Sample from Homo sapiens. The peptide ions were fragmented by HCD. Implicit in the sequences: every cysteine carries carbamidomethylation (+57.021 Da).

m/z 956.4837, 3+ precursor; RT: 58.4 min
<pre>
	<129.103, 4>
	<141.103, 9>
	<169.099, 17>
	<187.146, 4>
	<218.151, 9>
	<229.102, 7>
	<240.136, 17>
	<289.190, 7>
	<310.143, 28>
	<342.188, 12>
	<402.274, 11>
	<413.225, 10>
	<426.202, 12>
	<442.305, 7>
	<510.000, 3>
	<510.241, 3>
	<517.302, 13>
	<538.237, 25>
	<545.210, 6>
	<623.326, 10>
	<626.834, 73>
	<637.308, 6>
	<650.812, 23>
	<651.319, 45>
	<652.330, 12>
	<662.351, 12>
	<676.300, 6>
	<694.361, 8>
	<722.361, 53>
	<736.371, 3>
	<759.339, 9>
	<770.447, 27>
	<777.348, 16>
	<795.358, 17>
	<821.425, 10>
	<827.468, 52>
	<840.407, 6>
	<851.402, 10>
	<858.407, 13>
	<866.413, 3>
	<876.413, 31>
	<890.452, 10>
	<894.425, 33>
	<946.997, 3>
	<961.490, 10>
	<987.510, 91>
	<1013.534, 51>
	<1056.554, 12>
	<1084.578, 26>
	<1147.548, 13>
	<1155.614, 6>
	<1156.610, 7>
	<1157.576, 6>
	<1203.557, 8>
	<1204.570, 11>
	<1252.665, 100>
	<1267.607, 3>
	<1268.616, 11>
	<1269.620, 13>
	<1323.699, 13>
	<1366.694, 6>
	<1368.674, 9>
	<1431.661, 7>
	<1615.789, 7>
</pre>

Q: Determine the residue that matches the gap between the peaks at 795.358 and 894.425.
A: The gap amounts to 99.067; the matching residue is valine (V) at residue mass 99.068.

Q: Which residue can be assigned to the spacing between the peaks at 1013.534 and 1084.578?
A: The two peaks differ by 71.044; this matches alanine (A), residue mass 71.037.

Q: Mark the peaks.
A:
- 129.103: y1-H2O
- 141.103: int AP-CO
- 169.099: int AP
- 218.151: y2
- 229.102: int PM
- 240.136: int APA
- 289.190: y3
- 310.143: int PPD
- 342.188: int PML
- 402.274: y4
- 413.225: int PMLA
- 426.202: int PAAGE
- 517.302: y5
- 538.237: int PPDPM
- 626.834: y14++
- 651.319: int PPDPML
- 662.351: y15++
- 770.447: y8
- 777.348: b8-H2O
- 795.358: b8
- 827.468: y9
- 876.413: b9-H2O
- 890.452: y19++
- 894.425: b9
- 987.510: y21++
- 1013.534: y11
- 1084.578: y12
- 1155.614: y13
- 1156.610: y13 isotope
- 1203.557: b12
- 1204.570: b12 isotope
- 1252.665: y14
- 1323.699: y15
- 1431.661: b14
- 1615.789: b16

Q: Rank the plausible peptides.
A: VTSFSGSEVPPDPMLAPAAGEGPGVDLAAK
Match probability: 99%

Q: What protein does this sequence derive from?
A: Nicotinate phosphoribosyltransferase (NAPRT, Q6XQN6), residues 216 to 245.

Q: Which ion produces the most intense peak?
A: What appears at m/z 1252.665 is y14, namely the last 14 residues (PAAGEGPGVDLAAK), charge 1+.